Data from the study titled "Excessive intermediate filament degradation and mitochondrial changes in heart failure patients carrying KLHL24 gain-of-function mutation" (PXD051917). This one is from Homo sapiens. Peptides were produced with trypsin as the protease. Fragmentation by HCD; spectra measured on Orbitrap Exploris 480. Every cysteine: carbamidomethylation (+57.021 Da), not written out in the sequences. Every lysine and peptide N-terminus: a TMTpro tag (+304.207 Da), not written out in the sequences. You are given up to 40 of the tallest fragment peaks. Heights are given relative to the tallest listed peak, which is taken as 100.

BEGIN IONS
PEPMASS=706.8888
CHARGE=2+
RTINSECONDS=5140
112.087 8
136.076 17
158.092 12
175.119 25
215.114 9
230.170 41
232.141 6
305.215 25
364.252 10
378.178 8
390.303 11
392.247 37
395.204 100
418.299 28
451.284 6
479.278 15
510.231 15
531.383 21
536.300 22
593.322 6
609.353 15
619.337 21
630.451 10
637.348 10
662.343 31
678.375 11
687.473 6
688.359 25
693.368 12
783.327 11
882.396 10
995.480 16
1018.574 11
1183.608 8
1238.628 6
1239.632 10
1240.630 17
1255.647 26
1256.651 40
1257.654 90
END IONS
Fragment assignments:
112.087  imm(R-NH3)
136.076  imm(Y)
158.092  y1-NH3
175.119  y1
215.114  y2-NH3
232.141  y2
305.215  whole tag
378.178  y3-NH3
390.303  a1
395.204  y3
418.299  b1
510.231  y4
531.383  b2
630.451  b3
687.473  b4
783.327  y7
882.396  y8
995.480  y9
1018.574  b7
Peptide call: LLVGSEDYGR
Conf.: almost certain
Elemental formula: C56[13C]7H102N14[15N]2O20 | Mass error: -0.1 ppm | Matched intensity: 43% | Bonds covered: 8 of 9 | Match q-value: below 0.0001 | From protein: Spectrin alpha chain, non-erythrocytic 1 (SPTAN1, Q13813) | Species: Homo sapiens | Neutral mass: 1411.763 Da | Order taken from the database: S5-E6